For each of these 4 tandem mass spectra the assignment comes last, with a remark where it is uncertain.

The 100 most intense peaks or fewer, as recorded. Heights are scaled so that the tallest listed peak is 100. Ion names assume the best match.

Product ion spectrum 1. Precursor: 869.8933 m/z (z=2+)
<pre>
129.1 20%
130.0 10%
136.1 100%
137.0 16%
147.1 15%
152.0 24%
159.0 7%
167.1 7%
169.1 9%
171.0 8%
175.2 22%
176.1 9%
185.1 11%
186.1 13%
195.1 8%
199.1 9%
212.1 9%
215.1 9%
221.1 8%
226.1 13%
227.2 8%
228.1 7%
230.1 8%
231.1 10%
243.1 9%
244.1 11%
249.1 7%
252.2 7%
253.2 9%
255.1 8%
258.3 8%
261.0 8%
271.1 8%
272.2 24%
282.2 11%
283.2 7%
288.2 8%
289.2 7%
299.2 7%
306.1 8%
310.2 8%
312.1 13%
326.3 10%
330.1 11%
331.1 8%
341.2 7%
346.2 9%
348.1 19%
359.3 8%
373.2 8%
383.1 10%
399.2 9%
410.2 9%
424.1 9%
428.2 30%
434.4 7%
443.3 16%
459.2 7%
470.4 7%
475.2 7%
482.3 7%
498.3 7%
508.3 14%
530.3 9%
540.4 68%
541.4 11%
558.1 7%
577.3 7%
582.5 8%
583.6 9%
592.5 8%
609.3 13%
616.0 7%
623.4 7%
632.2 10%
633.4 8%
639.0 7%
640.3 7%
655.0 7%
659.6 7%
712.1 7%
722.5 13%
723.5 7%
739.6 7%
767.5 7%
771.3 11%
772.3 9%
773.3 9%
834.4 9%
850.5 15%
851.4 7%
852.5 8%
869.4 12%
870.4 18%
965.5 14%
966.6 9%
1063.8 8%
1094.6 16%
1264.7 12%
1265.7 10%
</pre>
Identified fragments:
y2-H2O^2 136.1
y1 175.2
a2 221.1
b2-H2O 231.1
b2 249.1
y2-H2O 271.1
y2-NH3 272.2
y3 346.2
b3-H2O 359.3
b4 434.4
y4 443.3
b5-NH3 530.3
y5 540.4
y5+i 541.4
y6-H3PO4 609.3
y7-H3PO4 722.5
y7-H3PO4+i 723.5
y8-H3PO4 850.5
y8-H3PO4+i 851.4
y9-H3PO4 965.5
y9-H3PO4+i 966.6
y10-H3PO4 1094.6
y12-H3PO4 1264.7
y12-H3PO4+i 1265.7
Match: FTQGLEDQLS[Phospho]PPGNR
Match confidence: 99%
Theoretical neutral mass: 1737.7723 Da | Explained intensity: 36% | Order not shown by the fragments: F1-T2, Q3-G4, L5-S10, G13-N14

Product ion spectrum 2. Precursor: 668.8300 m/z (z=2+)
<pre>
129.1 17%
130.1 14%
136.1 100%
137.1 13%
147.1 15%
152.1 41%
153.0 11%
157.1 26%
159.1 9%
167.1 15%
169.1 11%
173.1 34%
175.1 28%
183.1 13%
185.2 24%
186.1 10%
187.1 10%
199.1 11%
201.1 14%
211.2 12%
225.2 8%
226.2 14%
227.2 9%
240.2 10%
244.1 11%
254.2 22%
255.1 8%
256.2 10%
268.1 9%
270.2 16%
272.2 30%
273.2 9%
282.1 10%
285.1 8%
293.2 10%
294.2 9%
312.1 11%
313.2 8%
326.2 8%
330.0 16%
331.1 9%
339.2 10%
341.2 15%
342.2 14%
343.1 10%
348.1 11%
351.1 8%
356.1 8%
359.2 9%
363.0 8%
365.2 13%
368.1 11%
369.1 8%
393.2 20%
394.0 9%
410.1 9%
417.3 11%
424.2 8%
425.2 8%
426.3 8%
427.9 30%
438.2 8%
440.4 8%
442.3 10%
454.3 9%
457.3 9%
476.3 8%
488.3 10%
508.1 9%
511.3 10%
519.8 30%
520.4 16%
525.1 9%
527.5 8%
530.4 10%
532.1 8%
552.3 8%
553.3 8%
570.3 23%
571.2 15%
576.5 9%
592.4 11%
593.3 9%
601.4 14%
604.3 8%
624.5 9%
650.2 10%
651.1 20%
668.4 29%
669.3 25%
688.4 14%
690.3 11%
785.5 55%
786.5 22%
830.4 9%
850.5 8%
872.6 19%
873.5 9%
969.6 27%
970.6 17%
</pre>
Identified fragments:
y1-H2O 157.1
a2 173.1
y1 175.1
b2-H2O 183.1
b2 201.1
b3-H3PO4 270.2
b3 368.1
y3 417.3
b5-H3PO4 454.3
y9-H2O^2 476.3
y4 530.4
b5 552.3
y5 601.4
y6 688.4
y7 785.5
y7+i 786.5
y8 872.6
y8+i 873.5
y9 969.6
y9+i 970.6
Match: SIS[Phospho]PSPSAILER
Match confidence: 95%
Theoretical neutral mass: 1335.6435 Da | Explained intensity: 25% | Order not shown by the fragments: S1-I2, L10-E11

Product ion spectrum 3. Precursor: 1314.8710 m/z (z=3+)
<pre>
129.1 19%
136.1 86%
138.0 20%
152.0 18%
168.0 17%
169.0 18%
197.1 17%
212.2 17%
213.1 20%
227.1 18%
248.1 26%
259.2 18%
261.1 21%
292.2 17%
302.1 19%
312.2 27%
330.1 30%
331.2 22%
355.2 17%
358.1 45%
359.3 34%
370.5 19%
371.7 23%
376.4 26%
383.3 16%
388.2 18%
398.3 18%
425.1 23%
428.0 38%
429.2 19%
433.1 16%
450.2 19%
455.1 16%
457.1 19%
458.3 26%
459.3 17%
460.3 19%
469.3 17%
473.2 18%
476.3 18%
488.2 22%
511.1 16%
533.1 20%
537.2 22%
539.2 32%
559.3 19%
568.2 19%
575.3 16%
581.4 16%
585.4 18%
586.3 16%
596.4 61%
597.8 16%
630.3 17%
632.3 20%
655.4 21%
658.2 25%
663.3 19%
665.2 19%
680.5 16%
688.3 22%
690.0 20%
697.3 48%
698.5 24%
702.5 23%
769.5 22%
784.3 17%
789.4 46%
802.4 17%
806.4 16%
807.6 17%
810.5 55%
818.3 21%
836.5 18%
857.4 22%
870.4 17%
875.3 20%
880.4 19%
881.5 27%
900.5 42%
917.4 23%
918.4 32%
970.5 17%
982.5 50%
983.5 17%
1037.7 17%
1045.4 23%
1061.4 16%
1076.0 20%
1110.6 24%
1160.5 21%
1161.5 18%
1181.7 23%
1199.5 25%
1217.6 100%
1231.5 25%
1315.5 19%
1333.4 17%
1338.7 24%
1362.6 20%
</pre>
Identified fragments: none made
Match: unidentified

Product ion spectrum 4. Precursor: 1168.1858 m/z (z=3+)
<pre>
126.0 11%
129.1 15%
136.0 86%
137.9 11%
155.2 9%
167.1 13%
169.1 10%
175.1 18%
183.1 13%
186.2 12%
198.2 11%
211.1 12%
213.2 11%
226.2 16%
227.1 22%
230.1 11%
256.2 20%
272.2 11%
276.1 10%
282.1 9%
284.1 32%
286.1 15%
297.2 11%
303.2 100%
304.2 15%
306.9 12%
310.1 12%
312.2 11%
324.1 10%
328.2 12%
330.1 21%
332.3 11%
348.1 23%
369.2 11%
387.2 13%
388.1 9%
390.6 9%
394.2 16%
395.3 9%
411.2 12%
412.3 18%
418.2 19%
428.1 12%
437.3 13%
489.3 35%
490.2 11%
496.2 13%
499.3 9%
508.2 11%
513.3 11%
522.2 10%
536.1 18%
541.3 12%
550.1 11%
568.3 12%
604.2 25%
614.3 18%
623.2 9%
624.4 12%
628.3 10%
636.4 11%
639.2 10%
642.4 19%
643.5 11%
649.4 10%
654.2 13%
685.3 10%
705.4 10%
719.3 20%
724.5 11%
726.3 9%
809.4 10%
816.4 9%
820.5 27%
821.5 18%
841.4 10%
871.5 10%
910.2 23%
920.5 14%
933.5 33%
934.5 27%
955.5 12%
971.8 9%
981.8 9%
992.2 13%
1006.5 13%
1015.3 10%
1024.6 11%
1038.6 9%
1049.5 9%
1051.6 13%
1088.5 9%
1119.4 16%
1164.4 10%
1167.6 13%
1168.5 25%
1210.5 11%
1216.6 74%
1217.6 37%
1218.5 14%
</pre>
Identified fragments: none made
Match: no reliable match

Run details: Sample species: Mus musculus. Note that the instrument was Orbitrap Fusion Lumos. Expect fragment mass errors of up to 0.5 m/z.